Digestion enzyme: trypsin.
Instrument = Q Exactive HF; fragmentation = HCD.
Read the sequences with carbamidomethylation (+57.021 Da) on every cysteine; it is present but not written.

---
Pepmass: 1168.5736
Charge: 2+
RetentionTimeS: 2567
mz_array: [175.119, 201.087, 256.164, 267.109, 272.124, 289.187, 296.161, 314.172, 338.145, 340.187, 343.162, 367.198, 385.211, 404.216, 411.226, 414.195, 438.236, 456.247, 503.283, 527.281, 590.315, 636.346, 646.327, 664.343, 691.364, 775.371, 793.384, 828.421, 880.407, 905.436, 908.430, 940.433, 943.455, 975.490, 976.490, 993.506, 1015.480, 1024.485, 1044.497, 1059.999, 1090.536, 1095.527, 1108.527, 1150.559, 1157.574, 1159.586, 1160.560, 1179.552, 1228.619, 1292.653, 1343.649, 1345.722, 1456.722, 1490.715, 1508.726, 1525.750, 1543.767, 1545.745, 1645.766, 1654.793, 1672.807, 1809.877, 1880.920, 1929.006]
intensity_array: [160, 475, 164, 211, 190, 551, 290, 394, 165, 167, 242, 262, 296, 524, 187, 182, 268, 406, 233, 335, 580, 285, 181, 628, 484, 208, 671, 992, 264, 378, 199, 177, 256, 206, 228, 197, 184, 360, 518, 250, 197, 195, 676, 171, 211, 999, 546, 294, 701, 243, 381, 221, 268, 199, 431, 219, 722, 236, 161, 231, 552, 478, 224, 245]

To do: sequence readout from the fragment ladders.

The 2+ precursor at m/z 1168.5736 corresponds to a neutral mass of 2335.133 Da.

The y-ion series, read from the C-terminus, with a start of 19.018 (water plus a proton):
y? 289.187: +270.169 = an open gap
y? 404.216: +115.029 = D
y? 503.283: +99.067 = V
y? 590.315: +87.032 = S
y? 691.364: +101.049 = T
y? 828.421: +137.057 = H
y? 943.455: +115.034 = D
y? 1044.497: +101.042 = T
y? 1157.574: +113.077 = L/I
y? 1228.619: +71.045 = A
y? 1343.649: +115.030 = D
y? 1456.722: +113.073 = L/I
y? 1543.767: +87.045 = S
y? 1672.807: +129.040 = E
y? 1809.877: +137.070 = H
y? 1880.920: +71.043 = A
MH+ exceeds the last y ion by 455.22, corresponding to an open gap

Reading from the N-terminal end, the b series starts at a proton (1.007):
b2 201.087: +200.080 = perhaps A + E (order unknown)
b3 314.172: +113.085 = L/I
b4 385.211: +71.039 = A
b5 456.247: +71.036 = A
b6 527.281: +71.034 = A
b7 664.343: +137.062 = H
b8 793.384: +129.041 = E
b9 880.407: +87.023 = S
b10 993.506: +113.099 = L/I
b11 1108.527: +115.021 = D
b13 1292.653: +184.126 = perhaps A + L/I (order unknown)
b15 1508.726: +216.073 = perhaps D + T, or E + S (order unknown)

Result: {200.080}LAAAHESLDALTDHTSVD{270.169}, incomplete where a mass is shown. Leu and Ile weigh the same, so both are written L.

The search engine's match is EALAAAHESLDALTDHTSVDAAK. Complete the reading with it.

The gap of 200.080 is EA, calculated 200.080.
The gap of 270.169 is AAK, calculated 270.169.
The whole peptide comes to 2335.129 Da, against 2335.133 measured.

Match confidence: confident, 99%
Fragment annotation: b(2) 201.09 | int ALA 256.16 | int HE 267.11 | y(3) 289.19 | b(3)-H2O 296.16 | b(3) 314.17 | int AHE 338.15 | b(4)-H2O 367.20 | b(4) 385.21 | y(4) 404.22 | b(5)-H2O 438.24 | b(5) 456.25 | y(5) 503.28 | b(6) 527.28 | y(6) 590.32 | a(7) 636.35 | b(7)-H2O 646.33 | b(7) 664.34 | y(7) 691.36 | b(8)-H2O 775.37 | b(8) 793.38 | y(8) 828.42 | b(9) 880.41 | y(17)++ 905.44 | b(18)-H2O++ 908.43 | y(9) 943.46 | b(10)-H2O 975.49 | b(10)-H2O isotope 976.49 | b(10) 993.51 | b(20)-H2O++ 1015.48 | b(20)++ 1024.49 | y(10) 1044.50 | b(21)++ 1060.00 | b(22)++ 1095.53 | b(11) 1108.53 | y(11) 1157.57 | y(12) 1228.62 | b(13) 1292.65 | y(13) 1343.65 | y(14) 1456.72 | b(15)-H2O 1490.72 | b(15) 1508.73 | y(15)-H2O 1525.75 | y(15) 1543.77 | y(16)-H2O 1654.79 | y(16) 1672.81 | y(17) 1809.88 | y(18) 1880.92